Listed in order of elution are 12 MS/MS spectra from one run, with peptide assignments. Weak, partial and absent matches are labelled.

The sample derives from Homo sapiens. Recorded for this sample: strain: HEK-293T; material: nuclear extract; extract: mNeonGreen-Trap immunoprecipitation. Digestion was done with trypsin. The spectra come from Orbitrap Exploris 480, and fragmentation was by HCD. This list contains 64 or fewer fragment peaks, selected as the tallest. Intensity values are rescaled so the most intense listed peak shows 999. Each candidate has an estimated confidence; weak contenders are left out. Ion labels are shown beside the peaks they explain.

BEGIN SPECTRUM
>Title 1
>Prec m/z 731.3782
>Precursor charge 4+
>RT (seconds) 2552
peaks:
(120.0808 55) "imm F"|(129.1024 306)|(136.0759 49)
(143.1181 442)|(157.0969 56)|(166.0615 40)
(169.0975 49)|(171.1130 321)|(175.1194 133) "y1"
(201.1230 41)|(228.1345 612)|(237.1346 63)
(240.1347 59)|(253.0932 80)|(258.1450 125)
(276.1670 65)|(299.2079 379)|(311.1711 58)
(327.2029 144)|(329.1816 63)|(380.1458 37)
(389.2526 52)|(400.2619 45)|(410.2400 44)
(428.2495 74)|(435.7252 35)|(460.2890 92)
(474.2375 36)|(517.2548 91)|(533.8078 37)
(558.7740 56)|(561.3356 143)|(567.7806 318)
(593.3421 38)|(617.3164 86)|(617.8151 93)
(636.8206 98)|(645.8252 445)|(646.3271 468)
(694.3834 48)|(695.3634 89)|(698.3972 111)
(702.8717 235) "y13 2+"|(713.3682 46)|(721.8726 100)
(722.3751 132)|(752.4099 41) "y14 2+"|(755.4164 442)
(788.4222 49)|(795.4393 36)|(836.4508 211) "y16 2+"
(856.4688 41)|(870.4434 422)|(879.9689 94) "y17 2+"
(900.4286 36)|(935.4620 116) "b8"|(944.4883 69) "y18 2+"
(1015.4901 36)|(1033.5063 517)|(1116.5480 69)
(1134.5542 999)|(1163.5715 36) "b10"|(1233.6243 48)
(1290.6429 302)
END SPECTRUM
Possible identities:
1. RFLQSSSEVESPAVPSSSRQPPAQPPR selected as M+1 | fair
Measured neutral mass: 2921.484 Da (M+1 peak)

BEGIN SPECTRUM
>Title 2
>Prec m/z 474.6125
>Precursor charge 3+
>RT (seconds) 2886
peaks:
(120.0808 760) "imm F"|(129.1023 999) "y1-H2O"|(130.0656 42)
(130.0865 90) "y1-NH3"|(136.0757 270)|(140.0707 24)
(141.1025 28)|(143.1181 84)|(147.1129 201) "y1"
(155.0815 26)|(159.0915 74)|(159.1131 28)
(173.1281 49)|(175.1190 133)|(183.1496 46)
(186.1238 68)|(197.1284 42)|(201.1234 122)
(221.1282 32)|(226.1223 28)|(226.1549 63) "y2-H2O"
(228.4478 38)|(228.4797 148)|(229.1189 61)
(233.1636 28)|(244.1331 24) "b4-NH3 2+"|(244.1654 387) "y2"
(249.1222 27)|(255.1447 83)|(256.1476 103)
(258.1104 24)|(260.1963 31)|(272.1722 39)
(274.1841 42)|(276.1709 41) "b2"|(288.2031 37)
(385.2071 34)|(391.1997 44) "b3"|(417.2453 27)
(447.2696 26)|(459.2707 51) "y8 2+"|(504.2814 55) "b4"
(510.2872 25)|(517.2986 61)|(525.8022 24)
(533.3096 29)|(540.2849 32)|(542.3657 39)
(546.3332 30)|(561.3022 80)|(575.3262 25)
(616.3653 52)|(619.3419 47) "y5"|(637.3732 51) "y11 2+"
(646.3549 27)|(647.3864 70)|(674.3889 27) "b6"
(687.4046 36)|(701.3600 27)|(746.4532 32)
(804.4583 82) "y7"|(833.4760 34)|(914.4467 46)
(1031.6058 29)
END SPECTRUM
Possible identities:
1. FKDLIGKEFVPK selected as M+1 | firm
Monoisotopic mass: 1419.8126 Da
Cleavages seen: 9 of 11
Measured neutral mass: 1420.816 Da (M+1 peak)

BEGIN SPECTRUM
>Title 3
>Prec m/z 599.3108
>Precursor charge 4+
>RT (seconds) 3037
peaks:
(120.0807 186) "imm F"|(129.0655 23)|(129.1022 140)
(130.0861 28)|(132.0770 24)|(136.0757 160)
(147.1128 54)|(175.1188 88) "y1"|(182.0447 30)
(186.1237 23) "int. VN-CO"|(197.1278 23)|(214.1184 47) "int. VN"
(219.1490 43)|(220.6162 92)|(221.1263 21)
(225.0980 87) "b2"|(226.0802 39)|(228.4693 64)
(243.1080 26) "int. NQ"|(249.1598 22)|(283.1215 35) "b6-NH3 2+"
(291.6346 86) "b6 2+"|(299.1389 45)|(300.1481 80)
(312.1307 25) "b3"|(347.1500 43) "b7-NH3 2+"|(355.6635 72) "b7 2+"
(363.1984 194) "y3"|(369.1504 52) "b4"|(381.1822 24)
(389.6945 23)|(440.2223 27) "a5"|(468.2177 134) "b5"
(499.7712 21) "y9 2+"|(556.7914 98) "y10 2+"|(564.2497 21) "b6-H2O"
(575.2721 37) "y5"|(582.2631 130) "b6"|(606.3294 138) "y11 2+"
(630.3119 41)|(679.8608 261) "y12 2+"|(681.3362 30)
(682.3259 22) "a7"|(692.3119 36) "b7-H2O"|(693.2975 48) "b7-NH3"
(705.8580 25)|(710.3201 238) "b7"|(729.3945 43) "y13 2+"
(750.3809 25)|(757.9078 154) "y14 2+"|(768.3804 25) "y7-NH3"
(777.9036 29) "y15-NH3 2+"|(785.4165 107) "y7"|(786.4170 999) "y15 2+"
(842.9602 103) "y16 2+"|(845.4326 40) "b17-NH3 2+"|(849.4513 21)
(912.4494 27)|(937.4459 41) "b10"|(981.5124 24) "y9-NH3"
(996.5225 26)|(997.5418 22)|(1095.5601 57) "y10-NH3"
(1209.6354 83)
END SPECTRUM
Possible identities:
1. SHSGVNQLGGVFVNGRPLPDSTR | firm
Monoisotopic mass: 2393.2200 Da
Precursor mass error: -2.5 ppm
Cleavages seen: 17 of 22
Measured neutral mass: 2393.214 Da
Specificity: one end was not made by the enzyme

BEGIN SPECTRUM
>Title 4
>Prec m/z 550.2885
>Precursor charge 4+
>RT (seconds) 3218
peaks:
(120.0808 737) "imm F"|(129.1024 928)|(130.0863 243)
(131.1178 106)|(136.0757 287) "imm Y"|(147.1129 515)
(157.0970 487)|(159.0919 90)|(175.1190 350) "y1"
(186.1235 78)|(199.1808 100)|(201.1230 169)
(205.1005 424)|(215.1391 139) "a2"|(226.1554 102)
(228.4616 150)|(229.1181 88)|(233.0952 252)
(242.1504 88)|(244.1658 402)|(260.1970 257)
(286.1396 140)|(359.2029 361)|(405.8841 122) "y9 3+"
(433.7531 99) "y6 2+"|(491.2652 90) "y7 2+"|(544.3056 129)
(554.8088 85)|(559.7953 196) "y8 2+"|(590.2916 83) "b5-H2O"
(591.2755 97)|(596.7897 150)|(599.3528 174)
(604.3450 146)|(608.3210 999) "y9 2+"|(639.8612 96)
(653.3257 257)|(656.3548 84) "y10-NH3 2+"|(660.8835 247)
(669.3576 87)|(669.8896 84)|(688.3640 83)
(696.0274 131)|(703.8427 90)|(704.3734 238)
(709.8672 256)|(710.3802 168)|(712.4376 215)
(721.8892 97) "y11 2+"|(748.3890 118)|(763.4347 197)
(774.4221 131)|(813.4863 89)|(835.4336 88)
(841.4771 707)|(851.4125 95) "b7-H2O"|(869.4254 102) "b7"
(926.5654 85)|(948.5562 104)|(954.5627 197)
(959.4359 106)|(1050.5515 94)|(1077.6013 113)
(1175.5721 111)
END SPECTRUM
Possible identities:
1. ELHDLFNLPHDRPYFKR selected as M+1 | good
Monoisotopic mass: 2196.1229 Da
Cleavages seen: 7 of 16
Measured neutral mass: 2197.125 Da (M+1 peak)

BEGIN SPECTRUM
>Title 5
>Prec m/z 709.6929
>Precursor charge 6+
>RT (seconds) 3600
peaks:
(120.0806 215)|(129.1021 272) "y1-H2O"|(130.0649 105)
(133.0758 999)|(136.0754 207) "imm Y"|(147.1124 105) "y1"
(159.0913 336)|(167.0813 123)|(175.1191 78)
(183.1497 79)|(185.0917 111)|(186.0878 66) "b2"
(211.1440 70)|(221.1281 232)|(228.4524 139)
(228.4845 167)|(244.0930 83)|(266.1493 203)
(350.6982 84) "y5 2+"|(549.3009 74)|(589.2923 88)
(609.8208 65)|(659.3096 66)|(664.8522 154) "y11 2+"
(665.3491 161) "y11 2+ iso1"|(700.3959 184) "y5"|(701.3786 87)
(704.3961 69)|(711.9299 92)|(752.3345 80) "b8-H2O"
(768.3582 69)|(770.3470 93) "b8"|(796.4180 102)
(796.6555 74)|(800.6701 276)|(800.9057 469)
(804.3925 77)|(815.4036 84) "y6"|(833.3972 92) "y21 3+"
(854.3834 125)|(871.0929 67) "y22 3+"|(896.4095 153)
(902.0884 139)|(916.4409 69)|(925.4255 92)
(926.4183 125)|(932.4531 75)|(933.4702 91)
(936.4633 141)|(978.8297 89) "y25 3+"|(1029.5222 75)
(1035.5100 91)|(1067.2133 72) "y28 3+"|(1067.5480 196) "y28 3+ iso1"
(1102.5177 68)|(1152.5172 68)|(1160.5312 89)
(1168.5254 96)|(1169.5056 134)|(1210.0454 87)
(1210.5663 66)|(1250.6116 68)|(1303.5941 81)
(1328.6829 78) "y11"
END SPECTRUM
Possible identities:
1. QGVGENGQPSVPPAPLLLAETTHKEEEDPTTTLDHRPYK selected as M+1 | good
Monoisotopic mass: 4251.1084 Da
Cleavages seen: 10 of 38
Measured neutral mass: 4252.114 Da (M+1 peak)

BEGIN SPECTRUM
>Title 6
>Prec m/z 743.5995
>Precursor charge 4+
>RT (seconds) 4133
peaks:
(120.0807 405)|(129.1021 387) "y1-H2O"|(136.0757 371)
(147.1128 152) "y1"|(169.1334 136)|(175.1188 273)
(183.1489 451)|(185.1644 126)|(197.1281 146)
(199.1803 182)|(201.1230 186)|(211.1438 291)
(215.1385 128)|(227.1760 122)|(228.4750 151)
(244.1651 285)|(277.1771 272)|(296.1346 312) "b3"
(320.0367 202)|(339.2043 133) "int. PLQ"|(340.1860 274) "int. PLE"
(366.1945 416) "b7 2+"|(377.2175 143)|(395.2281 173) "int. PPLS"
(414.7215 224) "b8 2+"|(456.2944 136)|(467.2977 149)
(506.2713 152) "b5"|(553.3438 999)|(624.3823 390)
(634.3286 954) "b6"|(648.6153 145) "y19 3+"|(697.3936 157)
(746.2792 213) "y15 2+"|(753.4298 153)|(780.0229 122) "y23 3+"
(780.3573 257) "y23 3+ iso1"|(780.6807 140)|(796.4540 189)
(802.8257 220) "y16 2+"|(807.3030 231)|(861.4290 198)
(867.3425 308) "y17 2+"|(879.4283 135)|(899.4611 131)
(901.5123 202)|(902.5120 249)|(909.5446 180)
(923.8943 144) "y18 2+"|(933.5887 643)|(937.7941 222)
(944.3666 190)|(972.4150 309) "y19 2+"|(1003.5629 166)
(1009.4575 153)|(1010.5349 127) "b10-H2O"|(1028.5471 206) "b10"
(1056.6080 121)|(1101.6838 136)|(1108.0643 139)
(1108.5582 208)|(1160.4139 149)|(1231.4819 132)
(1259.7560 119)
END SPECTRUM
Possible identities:
1. TGHPLQPPLSPLELM(ox)EAS(-h2o)EHGGCSTPGCK | speculative
2. TGHPLQPPLSPLELM(ox)EASEHGGCS(-h2o)TPGCK | speculative
3. TGHPLQPPLSPLELM(ox)EASEHGGCST(-h2o)PGCK | speculative
4. TGHPLQPPLSPLELM(ox)E(-h2o)ASEHGGCSTPGCK | speculative
The fragments leave the site open.
Measured neutral mass: 2970.369 Da

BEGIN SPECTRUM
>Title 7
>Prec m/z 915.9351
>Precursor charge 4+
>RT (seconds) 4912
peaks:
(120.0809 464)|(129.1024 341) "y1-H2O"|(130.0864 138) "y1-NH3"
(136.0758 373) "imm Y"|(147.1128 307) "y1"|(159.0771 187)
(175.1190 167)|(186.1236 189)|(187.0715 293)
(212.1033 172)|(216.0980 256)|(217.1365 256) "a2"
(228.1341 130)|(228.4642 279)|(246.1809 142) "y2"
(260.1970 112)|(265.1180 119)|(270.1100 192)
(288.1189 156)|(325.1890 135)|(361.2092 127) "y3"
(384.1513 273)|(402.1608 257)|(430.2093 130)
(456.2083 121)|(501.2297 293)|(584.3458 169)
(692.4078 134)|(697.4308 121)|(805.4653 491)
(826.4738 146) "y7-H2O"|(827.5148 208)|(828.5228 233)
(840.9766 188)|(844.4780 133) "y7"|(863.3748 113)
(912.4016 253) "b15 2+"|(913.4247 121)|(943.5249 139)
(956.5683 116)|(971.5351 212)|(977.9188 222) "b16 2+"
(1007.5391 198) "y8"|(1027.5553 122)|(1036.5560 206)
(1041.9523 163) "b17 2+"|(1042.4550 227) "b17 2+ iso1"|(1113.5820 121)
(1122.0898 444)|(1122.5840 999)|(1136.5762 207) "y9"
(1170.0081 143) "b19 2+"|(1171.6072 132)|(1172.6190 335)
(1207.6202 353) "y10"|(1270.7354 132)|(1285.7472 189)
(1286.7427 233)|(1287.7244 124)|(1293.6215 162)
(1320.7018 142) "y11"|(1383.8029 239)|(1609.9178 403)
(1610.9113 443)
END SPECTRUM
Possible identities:
1. MLDAKEQEM(ox)TEMRDVMQQQLAEYQELLDVK selected as M+2 | tentative
2. MLDAKEQEMTEM(ox)RDVMQQQLAEYQELLDVK selected as M+2 | speculative
3. M(ox)LDAKEQEMTEMRDVMQQQLAEYQELLDVK selected as M+2 | speculative
The fragments leave the site open.
Measured neutral mass: 3659.711 Da (M+2 peak)

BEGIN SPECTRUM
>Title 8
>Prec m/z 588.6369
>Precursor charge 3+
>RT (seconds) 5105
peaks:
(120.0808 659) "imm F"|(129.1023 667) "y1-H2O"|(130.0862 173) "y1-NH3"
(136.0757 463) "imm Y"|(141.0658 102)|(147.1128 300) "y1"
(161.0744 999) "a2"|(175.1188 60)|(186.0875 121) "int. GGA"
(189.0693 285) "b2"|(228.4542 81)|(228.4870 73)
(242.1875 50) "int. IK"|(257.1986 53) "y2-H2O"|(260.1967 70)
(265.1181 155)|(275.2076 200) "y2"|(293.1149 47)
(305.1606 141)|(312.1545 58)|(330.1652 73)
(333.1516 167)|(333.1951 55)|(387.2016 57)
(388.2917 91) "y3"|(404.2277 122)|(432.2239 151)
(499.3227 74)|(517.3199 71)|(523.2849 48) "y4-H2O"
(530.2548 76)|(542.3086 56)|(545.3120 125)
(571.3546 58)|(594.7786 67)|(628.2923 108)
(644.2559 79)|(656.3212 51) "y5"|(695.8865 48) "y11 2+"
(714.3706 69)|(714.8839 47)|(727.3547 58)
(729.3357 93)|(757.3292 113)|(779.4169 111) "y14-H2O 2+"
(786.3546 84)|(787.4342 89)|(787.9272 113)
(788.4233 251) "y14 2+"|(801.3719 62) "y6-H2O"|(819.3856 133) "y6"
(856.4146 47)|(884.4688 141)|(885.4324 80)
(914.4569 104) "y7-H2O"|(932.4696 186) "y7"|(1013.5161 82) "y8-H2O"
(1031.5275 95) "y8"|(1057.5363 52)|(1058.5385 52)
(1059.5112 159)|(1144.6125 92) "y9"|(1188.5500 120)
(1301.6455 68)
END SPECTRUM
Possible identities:
1. GMGGAFVLVLYDEIKK with an aluminium ion in place of three protons (+23.958 Da); the site is not settled | tentative
2. GMGGAFVLVLYDELKK with an aluminium ion in place of three protons (+23.958 Da) (unlocalised) | tentative
These differ only by I and L, which have the same mass.
Measured neutral mass: 1762.889 Da

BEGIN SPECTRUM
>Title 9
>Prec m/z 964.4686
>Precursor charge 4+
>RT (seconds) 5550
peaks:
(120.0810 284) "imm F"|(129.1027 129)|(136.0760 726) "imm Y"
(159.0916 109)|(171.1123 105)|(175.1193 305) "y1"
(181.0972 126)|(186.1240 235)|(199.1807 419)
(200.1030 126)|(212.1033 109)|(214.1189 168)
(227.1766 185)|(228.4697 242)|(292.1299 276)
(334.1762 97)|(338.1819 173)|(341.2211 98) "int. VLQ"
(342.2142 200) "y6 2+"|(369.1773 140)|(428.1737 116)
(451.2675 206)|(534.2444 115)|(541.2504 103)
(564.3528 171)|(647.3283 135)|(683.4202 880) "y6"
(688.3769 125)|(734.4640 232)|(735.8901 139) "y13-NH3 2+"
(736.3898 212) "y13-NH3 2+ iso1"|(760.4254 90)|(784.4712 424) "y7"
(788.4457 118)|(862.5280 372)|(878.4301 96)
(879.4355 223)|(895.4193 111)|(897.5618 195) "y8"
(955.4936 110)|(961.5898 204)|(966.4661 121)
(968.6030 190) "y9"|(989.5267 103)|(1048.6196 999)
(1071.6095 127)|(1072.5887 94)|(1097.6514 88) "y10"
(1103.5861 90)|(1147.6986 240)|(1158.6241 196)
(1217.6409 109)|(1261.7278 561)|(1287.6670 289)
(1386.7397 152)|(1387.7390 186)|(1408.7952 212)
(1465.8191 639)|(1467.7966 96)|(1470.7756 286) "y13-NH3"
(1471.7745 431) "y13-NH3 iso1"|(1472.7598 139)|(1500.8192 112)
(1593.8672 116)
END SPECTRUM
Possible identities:
1. YCYYNETHKILGNTFGM(ox)CVLQDFEALTPNLLAR selected as M+1 | tentative
Measured neutral mass: 3853.845 Da (M+1 peak)

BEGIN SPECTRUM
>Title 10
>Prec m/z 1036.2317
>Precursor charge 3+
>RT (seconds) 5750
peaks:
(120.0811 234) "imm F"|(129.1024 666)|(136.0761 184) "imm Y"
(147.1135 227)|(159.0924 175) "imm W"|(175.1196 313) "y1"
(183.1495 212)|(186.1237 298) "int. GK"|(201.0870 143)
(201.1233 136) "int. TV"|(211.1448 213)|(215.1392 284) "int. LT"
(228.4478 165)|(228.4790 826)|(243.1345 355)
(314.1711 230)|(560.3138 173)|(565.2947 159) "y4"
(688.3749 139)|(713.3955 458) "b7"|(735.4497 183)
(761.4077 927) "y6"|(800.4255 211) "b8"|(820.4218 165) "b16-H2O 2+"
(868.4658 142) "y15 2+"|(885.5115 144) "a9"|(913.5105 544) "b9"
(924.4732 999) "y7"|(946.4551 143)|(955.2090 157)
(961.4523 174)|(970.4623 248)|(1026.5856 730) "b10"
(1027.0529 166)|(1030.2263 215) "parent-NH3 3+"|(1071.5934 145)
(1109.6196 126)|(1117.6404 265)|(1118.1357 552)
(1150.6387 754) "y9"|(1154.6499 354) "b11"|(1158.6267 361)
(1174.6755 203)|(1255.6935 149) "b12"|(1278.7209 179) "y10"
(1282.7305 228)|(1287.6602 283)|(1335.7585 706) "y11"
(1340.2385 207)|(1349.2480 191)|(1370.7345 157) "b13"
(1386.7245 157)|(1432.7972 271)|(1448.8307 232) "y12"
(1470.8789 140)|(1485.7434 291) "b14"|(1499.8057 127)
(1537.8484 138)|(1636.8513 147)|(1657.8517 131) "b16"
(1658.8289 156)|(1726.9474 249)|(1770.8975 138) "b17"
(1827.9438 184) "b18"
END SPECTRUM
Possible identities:
1. ARGLTVDSILQTDDATLGKLIYPVGFWR selected as M+1 | firm
Monoisotopic mass: 3104.6659 Da
Cleavages seen: 16 of 27
Measured neutral mass: 3105.673 Da (M+1 peak)

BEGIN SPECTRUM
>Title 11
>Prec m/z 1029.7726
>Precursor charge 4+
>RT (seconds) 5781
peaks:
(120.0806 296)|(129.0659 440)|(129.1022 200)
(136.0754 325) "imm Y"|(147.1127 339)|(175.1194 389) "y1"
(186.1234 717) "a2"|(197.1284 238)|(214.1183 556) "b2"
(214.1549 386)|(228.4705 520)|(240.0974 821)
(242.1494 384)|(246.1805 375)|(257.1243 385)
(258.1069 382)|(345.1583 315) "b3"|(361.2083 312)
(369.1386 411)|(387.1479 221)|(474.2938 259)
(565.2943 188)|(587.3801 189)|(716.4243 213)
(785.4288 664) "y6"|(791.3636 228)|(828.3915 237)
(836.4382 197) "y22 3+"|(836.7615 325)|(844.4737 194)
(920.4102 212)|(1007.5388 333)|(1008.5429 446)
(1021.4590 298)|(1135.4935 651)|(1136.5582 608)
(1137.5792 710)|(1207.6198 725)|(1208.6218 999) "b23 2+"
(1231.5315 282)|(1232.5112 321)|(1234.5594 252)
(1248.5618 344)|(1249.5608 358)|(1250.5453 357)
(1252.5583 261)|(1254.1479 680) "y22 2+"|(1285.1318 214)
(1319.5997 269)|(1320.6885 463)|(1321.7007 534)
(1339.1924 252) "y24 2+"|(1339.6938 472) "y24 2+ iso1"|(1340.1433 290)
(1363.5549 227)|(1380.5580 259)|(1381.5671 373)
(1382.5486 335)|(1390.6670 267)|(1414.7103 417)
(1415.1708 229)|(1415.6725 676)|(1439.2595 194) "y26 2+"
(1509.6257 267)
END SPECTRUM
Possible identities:
1. NVMMETYGNVVSLGLPGSKPDIISQLERGEDPWVLDR selected as M+1 | tentative
Measured neutral mass: 4115.061 Da (M+1 peak)

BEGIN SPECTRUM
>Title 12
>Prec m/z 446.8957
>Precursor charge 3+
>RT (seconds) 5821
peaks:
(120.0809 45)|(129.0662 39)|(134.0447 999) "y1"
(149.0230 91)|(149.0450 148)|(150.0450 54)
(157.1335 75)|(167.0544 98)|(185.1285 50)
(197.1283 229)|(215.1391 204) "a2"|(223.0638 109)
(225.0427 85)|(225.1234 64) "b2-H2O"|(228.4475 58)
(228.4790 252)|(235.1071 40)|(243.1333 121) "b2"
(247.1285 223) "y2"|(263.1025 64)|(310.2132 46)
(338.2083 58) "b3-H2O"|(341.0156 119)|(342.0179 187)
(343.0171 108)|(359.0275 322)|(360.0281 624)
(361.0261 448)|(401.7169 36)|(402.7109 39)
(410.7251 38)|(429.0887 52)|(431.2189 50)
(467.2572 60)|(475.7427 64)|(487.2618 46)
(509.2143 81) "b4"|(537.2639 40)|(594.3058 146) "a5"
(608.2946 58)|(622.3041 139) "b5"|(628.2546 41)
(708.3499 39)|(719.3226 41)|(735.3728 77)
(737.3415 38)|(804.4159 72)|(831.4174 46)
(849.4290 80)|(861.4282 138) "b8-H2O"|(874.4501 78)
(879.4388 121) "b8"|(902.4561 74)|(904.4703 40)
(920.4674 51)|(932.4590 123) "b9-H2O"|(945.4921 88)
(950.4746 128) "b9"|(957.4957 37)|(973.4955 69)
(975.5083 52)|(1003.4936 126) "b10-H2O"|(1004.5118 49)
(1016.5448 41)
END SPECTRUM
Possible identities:
1. ELIEIISGAAALD and an aluminium ion in place of three protons (+23.958 Da), position not fixed by the fragments | good
Measured neutral mass: 1337.665 Da